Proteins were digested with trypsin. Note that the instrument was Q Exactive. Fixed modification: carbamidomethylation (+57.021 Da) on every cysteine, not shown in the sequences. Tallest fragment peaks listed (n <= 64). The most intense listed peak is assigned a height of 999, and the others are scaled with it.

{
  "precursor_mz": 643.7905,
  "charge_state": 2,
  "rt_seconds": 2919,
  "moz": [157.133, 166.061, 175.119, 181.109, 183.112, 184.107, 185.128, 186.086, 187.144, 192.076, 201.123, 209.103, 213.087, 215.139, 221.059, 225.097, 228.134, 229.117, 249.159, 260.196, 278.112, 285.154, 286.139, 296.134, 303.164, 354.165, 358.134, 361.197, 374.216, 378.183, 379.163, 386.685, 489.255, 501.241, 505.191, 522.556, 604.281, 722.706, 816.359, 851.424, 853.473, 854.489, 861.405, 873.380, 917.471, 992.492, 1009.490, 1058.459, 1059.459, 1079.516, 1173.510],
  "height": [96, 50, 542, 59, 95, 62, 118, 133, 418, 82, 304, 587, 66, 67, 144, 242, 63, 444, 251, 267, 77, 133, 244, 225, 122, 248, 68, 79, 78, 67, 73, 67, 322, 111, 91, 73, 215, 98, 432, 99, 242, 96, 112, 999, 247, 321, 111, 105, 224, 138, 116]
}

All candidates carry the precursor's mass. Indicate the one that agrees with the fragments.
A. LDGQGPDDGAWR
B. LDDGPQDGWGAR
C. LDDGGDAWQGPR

A, i.e. LDGQGPDDGAWR. b and y ions matched in the spectrum: 9 for A, 5 for B and 4 for C.

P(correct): 99%
Identified fragments: 873.38 -> y8 | 175.12 -> y1 | 229.12 -> b2 | 816.36 -> y7 | 489.26 -> y4 | 201.12 -> a2 | 286.14 -> b3 | 604.28 -> y5 | 1058.46 -> y10 | 361.20 -> y2 | 358.13 -> internal DGQG